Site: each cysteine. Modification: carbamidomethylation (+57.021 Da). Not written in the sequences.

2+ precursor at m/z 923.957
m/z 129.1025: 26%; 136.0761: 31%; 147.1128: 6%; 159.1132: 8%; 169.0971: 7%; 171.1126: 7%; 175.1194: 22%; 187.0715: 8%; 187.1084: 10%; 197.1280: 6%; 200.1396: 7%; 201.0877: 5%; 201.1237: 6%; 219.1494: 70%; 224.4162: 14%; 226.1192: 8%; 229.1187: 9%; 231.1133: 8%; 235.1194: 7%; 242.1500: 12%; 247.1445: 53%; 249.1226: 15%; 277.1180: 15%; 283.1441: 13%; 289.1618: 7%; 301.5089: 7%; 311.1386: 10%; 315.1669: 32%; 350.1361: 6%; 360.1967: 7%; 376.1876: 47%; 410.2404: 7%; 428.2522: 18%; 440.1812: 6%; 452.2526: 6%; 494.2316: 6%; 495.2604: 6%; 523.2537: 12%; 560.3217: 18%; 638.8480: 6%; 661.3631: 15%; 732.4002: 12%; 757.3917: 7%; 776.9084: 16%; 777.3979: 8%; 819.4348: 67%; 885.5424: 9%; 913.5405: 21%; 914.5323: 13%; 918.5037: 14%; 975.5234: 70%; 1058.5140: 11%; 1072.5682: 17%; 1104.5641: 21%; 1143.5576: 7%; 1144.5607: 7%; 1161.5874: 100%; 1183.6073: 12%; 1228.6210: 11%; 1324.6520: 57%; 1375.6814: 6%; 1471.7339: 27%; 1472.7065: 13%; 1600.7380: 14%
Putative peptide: FVEFYGEGVSATSLANR
Match confidence: 99%
Modified residues: none | Chemical formula: C83H123N21O27 | Monoisotopic mass: 1845.8897 Da | Matched intensity: 72% | Bond coverage: 14 of 16 | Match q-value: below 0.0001 | Observed mass: 1845.899 Da | Residues whose order the peaks leave open: F1-V2, S13-L14
Ion assignments:
- 175.1194: y1+
- 289.1618: y2+
- 360.1967: y3+
- 560.3217: y5+
- 661.3631: y6+
- 732.4002: y7+
- 819.4348: y8+
- 918.5037: y9+
- 975.5234: y10+
- 1104.5641: y11+
- 1161.5874: y12+
- 1324.6520: y13+
- 1471.7339: y14+
- 247.1445: b2+
- 376.1876: b3+
- 523.2537: b4+
- 1144.5607: y12-NH3+
- 219.1494: a2+
- 495.2604: a4+
- 159.1132: int. VS-CO
- 169.0971: int. VS-H2O
- 187.0715: int. GE
- 187.1084: int. VS
- 201.1237: int. SL
- 229.1187: int. VE
- 249.1226: int. EF-CO
- 277.1180: int. EF
- 283.1441: int. FY-CO
- 311.1386: int. FY
- 315.1669: int. GVSA
- 350.1361: int. YGE
- 440.1812: int. EFY
- 136.0761: Imm-Y

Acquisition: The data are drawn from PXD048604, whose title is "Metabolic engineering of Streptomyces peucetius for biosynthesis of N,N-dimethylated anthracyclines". Sample organism: Streptomyces peucetius subsp. caesius. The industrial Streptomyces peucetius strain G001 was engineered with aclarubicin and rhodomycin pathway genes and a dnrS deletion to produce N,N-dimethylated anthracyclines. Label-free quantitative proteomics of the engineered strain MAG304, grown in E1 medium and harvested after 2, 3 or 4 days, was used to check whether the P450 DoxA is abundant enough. The proteins were cleaved with trypsin. MS instrument: Q Exactive HF | fragmentation: HCD.